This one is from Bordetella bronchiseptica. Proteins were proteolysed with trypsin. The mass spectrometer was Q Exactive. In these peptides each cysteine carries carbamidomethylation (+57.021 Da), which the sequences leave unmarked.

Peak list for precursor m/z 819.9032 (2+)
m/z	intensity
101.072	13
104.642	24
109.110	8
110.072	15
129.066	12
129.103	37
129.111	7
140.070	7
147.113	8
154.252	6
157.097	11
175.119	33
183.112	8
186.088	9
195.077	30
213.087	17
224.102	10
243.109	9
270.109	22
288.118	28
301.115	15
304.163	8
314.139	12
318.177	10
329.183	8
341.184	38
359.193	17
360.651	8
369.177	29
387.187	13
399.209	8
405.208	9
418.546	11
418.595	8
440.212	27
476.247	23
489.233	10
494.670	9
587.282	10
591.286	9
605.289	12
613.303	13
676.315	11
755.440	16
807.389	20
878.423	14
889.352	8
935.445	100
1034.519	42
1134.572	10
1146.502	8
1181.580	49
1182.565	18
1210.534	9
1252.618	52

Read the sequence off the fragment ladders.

The neutral mass of the precursor (m/z 819.9032, 2+) is 1637.792 Da.

Take water plus a proton (19.018) as the start and read the y series from the C-terminus:
y1 175.119: +156.101 = R
y2 304.163: +129.044 = E
y3 405.208: +101.045 = T
y4 476.247: +71.039 = A
y5 613.303: +137.056 = H
y7 807.389: +194.086 = a gap that may be G + H, or P + P (this step gives no order)
y8 878.423: +71.034 = A
y9 935.445: +57.022 = G
y10 1034.519: +99.074 = V
y11 1181.580: +147.061 = F
y12 1252.618: +71.038 = A
Between the last y ion and the whole peptide (MH+): 386.18 = a gap, not read here

b series, read from the N-terminus, starting from a proton (1.007):
b 288.118: +287.111 = a gap that may be T + W (this step gives no order)
b 387.187: +99.069 = V
b 605.289: +218.102 = a gap that may be A + F (this step gives no order)

That gives [gap 287.111]VAFVGA[gap 194.086]HATER; these steps do not settle the rest.

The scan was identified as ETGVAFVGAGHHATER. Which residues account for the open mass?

The gap of 287.111 is ETG, calculated 287.112.
The gap of 194.086 is GH, calculated 194.080.
The whole peptide comes to 1637.791 Da, against 1637.792 measured.

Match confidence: confident, 99%
Peaks accounted for:
internal GA-28	101.072
imm(H)	110.072
internal GA	129.066
internal GV-28	129.103
internal GV	157.097
y1	175.119
internal GAG	186.088
b2-18	213.087
b3-18	270.109
b3	288.118
y2	304.163
internal TGVA	329.183
a4	359.193
b4-18	369.177
b4	387.187
y3	405.208
b5-18	440.212
y4	476.247
b6-18	587.282
y11^2	591.286
b6	605.289
y5	613.303
y7	807.389
y8	878.423
y9	935.445
y10	1034.519
y11	1181.580
y12	1252.618